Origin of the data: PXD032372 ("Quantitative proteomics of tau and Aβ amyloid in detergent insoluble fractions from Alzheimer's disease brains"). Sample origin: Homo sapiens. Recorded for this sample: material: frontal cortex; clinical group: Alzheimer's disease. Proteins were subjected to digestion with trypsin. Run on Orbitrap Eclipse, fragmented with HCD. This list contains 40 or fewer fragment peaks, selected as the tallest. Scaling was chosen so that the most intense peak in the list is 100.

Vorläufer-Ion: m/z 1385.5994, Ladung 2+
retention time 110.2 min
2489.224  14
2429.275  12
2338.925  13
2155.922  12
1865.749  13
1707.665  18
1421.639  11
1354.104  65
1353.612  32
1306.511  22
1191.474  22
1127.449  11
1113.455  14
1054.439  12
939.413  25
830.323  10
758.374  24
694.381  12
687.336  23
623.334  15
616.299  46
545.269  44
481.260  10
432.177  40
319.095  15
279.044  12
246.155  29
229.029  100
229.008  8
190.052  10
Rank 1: [+42.0106]-M[+15.9949]ELLAAAFSAAC[+57.0215]AVDHDSSTSESDAR
Est. probability: 99%
Mods: acetylation on the N-terminus, oxidation on M1 and carbamidomethylation on C12; Precursor mass error: -0.6 ppm; Explained intensity: 55%; Cleavages seen: 14 of 25; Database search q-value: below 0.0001; Protein: Isoform 2 of Ephexin-1 (NGEF, Q8N5V2-2); Protein positions: 1-26
Annotation: b5 at 616.299 | b4 at 545.269 | b3 at 432.177 | y2 at 246.155 | y9 at 939.413 | b7 at 758.374 | b6 at 687.336 | y12 at 1306.511 | y11 at 1191.474 | y16 at 1707.665 | b6-CH4SO at 623.334 | b2 at 319.095 | y22 2+ at 1113.455 | y18 at 1865.749 | y10 at 1054.439 | b4-CH4SO at 481.260 | b1 at 190.052